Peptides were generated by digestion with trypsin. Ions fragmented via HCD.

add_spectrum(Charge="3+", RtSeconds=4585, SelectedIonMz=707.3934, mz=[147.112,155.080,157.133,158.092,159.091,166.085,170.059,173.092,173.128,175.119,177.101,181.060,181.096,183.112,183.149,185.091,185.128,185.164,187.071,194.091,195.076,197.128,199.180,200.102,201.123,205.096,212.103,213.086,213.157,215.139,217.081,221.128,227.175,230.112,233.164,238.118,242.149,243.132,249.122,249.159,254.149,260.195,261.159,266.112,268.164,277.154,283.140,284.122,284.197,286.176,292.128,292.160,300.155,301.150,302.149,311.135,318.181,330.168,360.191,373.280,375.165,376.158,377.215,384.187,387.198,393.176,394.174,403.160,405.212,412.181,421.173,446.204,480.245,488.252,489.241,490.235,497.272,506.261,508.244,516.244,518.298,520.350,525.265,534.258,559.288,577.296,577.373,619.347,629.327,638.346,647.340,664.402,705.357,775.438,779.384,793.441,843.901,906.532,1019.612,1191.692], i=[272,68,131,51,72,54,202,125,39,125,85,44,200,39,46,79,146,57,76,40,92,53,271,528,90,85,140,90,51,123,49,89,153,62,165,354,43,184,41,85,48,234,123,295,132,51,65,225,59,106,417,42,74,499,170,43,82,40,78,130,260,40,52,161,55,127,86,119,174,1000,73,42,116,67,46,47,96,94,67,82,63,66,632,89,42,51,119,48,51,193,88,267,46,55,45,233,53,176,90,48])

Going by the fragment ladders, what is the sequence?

A neutral mass of 2119.158 Da follows from the precursor at m/z 707.3934 with charge 3+.

y series, read from the C-terminus, starting from water plus a proton (19.018):
y1 147.112: +128.094 = K
y2 260.195: +113.083 = L/I
y3 373.280: +113.085 = L/I
y4 520.350: +147.070 = F
y5 577.373: +57.023 = G
y6 664.402: +87.029 = S
y7 793.441: +129.039 = E
y8 906.532: +113.091 = L/I
y9 1019.612: +113.080 = L/I
y11 1191.692: +172.080 = a gap, perhaps A + T
Beyond the last y ion, up to the whole peptide (MH+): 928.47 = a gap that this step does not resolve

From a start of one proton (1.007), the b ions read from the N-terminal end:
b2 213.086: +212.079 = a gap, perhaps D + P
b3 284.122: +71.036 = A
b4 412.181: +128.059 = Q
b5 525.265: +113.084 = L/I
b6 638.346: +113.081 = L/I

Between the cleavages of b 638.346 and y 1191.692, by the precursor mass: 291.13 = a gap, perhaps Q + Y

Partial sequence: (212.079 Da)AQLL(291.13 Da)(172.080 Da)LLESGFLLK. Read L as L or I.

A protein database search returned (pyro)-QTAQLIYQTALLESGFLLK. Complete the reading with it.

Gap 212.079 -> (pyro)-QT (212.080)
Gap 291.13 -> YQ (291.122)
Gap 172.080 -> TA (172.085)
Calculated mass 2119.157 Da; observed 2119.158 Da.

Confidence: 99%
Ion assignments: y1 at 147.112 | a2 at 185.091 | b2-18 at 195.076 | b2 at 213.086 | y2 at 260.195 | b3-18 at 266.112 | TAL-18 internal at 268.164 | TAQ-18 internal at 283.140 | b3 at 284.122 | TAL internal at 286.176 | SGF internal at 292.128 | TAQ internal at 301.150 | GFL internal at 318.181 | LES internal at 330.168 | y3 at 373.280 | YQT-18 internal at 375.165 | a4 at 384.187 | YQT internal at 393.176 | b4-18 at 394.174 | IYQ internal at 405.212 | b4 at 412.181 | ESGF internal at 421.173 | a5 at 497.272 | IYQT internal at 506.261 | b5-17 at 508.244 | QLIY internal at 518.298 | y4 at 520.350 | b5 at 525.265 | y5 at 577.373 | b6 at 638.346 | y6 at 664.402 | y7-18 at 775.438 | y7 at 793.441 | y8 at 906.532 | y9 at 1019.612 | y11 at 1191.692